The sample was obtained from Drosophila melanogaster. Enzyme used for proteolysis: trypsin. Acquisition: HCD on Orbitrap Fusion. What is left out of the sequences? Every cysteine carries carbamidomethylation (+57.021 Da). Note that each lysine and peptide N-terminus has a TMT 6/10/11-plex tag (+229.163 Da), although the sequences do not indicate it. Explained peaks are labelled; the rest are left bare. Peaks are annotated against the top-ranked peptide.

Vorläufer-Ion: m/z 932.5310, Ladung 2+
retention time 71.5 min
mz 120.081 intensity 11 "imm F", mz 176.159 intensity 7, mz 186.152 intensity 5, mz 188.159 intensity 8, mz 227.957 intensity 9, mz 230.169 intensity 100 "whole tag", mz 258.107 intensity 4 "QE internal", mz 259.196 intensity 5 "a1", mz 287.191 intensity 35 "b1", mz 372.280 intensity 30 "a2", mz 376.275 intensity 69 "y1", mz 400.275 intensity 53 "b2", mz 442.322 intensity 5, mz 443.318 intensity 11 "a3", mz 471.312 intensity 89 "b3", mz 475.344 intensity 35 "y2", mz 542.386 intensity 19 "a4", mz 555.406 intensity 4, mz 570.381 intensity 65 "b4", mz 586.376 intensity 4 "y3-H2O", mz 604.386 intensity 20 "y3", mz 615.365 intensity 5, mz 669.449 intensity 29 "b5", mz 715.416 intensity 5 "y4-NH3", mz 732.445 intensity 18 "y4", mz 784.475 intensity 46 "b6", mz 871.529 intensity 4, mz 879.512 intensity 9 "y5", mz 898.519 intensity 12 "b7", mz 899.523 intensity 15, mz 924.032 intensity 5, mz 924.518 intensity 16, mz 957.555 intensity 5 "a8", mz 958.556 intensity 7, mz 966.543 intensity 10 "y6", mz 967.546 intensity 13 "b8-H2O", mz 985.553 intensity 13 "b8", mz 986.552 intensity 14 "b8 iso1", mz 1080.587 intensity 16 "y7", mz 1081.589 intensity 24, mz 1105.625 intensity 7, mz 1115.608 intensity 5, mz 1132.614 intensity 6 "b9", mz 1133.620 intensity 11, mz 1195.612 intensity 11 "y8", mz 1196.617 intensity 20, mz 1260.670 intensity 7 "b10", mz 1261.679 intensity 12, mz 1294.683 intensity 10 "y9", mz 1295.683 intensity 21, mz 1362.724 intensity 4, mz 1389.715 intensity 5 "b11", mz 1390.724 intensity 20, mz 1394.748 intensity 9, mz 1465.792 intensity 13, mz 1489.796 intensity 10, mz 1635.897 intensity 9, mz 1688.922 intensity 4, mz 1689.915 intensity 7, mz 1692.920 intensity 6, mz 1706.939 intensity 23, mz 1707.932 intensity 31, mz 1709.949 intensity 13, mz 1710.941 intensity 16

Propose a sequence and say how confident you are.
GLAVVDNSFQEVK 0.99

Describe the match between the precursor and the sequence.
m/z (calc) = 932.5327; error = -1.8 ppm.

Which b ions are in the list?
b1, b2, b3, b4, b5, b6, b7, b8, b9, b10 and b11.

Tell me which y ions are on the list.
y1, y2, y3, y4, y5, y6, y7, y8 and y9.

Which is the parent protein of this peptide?
Thioredoxin-dependent peroxide reductase, mitochondrial (Prx3, Q9VEJ0), residues 51 to 63.